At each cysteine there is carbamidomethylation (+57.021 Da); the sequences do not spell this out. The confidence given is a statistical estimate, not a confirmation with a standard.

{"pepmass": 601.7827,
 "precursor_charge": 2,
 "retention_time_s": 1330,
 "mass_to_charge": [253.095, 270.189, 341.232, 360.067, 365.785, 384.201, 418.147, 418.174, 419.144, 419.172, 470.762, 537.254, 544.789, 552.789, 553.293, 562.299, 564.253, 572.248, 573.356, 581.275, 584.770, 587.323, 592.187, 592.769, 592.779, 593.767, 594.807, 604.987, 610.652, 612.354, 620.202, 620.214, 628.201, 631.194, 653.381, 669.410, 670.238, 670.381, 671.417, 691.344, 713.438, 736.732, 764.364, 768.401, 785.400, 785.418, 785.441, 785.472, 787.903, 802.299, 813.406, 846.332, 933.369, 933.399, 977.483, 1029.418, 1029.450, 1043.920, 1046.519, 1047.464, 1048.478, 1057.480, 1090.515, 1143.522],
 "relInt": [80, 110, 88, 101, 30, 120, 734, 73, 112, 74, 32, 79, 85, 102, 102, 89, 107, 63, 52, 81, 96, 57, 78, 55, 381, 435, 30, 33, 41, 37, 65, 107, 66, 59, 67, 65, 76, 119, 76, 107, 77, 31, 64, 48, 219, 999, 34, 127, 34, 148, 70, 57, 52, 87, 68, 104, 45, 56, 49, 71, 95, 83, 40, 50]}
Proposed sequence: RLAELSDY(+79.97)R (prob. 98%)
PTMs: phosphorylation on Y8
Formula: C48H80N15O19P
Monoisotopic mass: 1201.5493 Da
Precursor mass error: +1.3 ppm
Backbone bonds with an ion: 5 of 8
Organism: Homo sapiens
Observed mass: 1201.551 Da
Matched peaks:
b7: 785.418
y2: 418.147
precursor-H2O^2+: 592.779
b7-H2O^2+: 384.201
b6: 670.381
b2: 270.189
y8-NH3: 1029.418
precursor-H3PO4^2+: 552.789
precursor-H3PO4^2+ isotope: 553.293
b3: 341.232
y4: 620.202
y7: 933.369
b7-NH3: 768.401

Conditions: This one is from Homo sapiens. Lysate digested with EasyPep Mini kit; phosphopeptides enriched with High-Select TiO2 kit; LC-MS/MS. Sample conditions: strain: HEK293T; material: cell lysate; extract: TiO2 phosphopeptide enrichment. Digestion protease: trypsin.